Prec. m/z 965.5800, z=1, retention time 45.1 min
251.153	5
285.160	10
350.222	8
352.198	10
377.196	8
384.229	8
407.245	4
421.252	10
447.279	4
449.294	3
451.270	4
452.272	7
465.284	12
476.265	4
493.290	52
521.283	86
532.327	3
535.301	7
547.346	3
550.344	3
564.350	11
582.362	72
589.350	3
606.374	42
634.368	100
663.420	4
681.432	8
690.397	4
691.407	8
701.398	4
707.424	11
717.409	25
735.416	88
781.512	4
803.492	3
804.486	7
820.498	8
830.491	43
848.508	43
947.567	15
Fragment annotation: 582.362 = y5, 681.432 = y6, 285.160 = b3, 384.229 = b4, 521.283 = b5, 634.368 = b6, 735.416 = b7, 848.508 = b8, 564.350 = y5-H2O, 663.420 = y6-H2O, 717.409 = b7-H2O, 830.491 = b8-H2O, 493.290 = a5, 606.374 = a6, 707.424 = a7, 820.498 = a8, 947.567 = precursor-H2O, 251.153 = internal HL, 350.222 = internal VHL, 352.198 = internal HLT, 449.294 = internal VVHL, 451.270 = internal VHLT, 465.284 = internal HLTL
Rank 1: GQVVHLTLV
Assignment confidence: confident, 99%
Theoretical neutral mass: 964.5706 Da
Precursor error: +2.2 ppm
Bond coverage: 6 of 8
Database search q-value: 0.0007
Precursor neutral mass: 964.573 Da

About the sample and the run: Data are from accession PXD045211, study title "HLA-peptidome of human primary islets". The material is from Homo sapiens. Recorded for this sample: material: pancreatic islets; clinical group: non-diabetic donor; treatment: none (untreated); extract: HLA class I-bound peptides (W6/32 immunoprecipitation). Enzyme field: none; sample not digested. Instrument for these spectra: timsTOF SCP.